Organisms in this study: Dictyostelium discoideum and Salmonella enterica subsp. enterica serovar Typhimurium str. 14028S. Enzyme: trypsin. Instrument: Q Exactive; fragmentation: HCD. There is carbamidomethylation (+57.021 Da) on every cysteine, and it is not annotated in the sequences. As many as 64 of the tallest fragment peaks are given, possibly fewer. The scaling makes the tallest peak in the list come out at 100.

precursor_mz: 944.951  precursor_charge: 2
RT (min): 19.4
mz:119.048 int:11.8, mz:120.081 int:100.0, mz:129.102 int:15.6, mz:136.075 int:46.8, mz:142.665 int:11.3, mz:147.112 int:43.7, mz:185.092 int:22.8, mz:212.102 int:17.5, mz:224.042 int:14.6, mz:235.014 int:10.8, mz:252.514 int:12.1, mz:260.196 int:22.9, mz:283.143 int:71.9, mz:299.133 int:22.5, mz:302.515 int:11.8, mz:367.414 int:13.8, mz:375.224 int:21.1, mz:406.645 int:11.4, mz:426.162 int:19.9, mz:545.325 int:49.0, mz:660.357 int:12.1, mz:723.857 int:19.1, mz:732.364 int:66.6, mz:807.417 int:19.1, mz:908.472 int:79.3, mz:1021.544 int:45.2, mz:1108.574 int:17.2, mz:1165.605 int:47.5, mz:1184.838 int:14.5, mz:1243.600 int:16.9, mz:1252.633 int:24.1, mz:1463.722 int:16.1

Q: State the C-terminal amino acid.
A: Lysine [K].

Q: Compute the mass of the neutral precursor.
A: Evaluating 2 × (m/z − 1.00728) gives 1887.887 Da.

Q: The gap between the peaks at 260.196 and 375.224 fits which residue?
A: The step is 115.028; aspartate (D) has residue mass 115.027 and matches it.

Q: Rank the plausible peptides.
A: FYDPNSGSITFDGIDIK (confidence 99%)

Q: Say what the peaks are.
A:
| m/z | ion |
|---|---|
| 147.112 | y1 +K |
| 260.196 | y2 +I |
| 375.224 | y3 +D |
| 545.325 | y5 +GI |
| 660.357 | y6 +D |
| 807.417 | y7 +F |
| 908.472 | y8 +T |
| 1021.544 | y9 +I |
| 1108.574 | y10 +S |
| 1165.605 | y11 +G |
| 1252.633 | y12 +S |
| 1463.722 | y14 +PN |
| 732.364 | y14^2 |
| 426.162 | b3 +FYD |
| 129.102 | y1-H2O |
| 723.857 | y14-NH3^2 |
| 283.143 | a2 |
| 212.102 | PN internal |
| 299.133 | PNS internal |
| 120.081 | imm(F) |
| 136.075 | imm(Y) |

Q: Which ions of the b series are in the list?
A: b3.

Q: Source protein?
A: ABC transporter B family member 1 (abcB1, Q54BU4, Dictyostelium discoideum), residues 717 to 733.

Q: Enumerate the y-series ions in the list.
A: y1, y2, y3, y5, y6, y7, y8, y9, y10, y11, y12 and y14.